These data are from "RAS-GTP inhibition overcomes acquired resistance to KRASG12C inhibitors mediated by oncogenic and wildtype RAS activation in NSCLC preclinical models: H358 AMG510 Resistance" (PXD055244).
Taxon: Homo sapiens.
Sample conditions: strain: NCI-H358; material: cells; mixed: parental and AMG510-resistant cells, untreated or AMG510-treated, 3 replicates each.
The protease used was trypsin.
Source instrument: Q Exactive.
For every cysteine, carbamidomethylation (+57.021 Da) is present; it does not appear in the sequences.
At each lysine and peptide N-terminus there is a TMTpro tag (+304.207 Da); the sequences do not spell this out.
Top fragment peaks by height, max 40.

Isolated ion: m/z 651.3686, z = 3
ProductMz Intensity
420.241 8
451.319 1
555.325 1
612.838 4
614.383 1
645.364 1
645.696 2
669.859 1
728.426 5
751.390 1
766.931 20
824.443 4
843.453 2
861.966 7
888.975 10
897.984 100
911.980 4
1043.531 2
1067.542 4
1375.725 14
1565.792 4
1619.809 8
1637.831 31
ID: N[+0.9840]GKAEDNYK
ID confidence: 0.99
Runners-up: none in contention
Precursor error: +0.4 ppm; Measured neutral mass: 1951.084 Da
Peak annotations: 766.931 -> y8²⁺, 420.241 -> b1, 728.426 -> y3, 612.838 -> b6²⁺, 645.696 -> precursor-NH3³⁺, 843.453 -> y4, 1043.531 -> y6, 751.390 -> b8²⁺, 451.319 -> y1, 645.364 -> precursor-H2O³⁺, 669.859 -> b7²⁺, 614.383 -> y2, 555.325 -> b5²⁺